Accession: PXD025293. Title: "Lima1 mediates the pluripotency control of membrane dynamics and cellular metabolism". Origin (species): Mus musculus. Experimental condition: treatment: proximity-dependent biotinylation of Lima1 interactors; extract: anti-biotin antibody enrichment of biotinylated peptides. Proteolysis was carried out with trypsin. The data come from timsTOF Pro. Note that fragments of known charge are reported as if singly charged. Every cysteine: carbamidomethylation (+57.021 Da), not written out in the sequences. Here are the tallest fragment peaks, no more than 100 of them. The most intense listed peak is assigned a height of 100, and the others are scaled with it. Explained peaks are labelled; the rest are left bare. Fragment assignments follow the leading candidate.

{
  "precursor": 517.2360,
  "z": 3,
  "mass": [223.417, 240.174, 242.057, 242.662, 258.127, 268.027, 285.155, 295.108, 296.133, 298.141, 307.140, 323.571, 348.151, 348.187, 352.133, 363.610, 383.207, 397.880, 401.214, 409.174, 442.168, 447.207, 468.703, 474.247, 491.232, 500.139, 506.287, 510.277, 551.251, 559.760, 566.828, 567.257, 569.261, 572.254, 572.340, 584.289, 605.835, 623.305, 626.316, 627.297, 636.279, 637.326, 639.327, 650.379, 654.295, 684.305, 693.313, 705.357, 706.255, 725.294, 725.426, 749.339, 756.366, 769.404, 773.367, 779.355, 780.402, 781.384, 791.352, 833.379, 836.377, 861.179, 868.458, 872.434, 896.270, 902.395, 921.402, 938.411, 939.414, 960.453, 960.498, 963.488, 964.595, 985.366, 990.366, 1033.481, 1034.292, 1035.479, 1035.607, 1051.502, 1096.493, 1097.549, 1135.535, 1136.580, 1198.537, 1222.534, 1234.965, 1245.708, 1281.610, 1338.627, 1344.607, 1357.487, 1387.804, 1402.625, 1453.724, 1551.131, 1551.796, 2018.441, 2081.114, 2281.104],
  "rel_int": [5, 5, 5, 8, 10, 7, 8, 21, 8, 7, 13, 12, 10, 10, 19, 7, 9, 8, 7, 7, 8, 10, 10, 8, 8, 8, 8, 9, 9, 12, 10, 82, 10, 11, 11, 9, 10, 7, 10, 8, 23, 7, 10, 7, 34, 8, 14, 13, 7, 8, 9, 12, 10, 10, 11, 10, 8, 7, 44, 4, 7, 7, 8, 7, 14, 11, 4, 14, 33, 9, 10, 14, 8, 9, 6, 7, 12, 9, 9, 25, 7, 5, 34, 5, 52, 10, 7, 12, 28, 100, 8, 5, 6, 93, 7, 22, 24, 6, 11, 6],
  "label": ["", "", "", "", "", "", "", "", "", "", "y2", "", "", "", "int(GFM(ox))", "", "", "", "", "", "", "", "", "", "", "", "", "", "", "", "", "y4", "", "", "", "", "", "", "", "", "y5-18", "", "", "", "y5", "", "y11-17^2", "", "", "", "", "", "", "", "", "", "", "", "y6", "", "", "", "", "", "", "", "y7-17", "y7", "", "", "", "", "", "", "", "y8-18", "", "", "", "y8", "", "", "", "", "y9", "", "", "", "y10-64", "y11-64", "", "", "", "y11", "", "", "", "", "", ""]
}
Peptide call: FGFM(ox)IFHSPYCK
Confidence in the match: 99%
Other contenders: -
Mods: oxidation on M4
Calculated monoisotopic mass: 1548.6894 Da
Precursor mass error: -2.1 ppm
Cleavages seen: 8 of 11
Protein match: Hydroxymethylglutaryl-CoA synthase, cytoplasmic (Hmgcs1, Q8JZK9)
Position in protein: 258-269
Measured neutral mass: 1548.686 Da
Stretches of unproven order: G2-F3, P9-Y10, C11-K12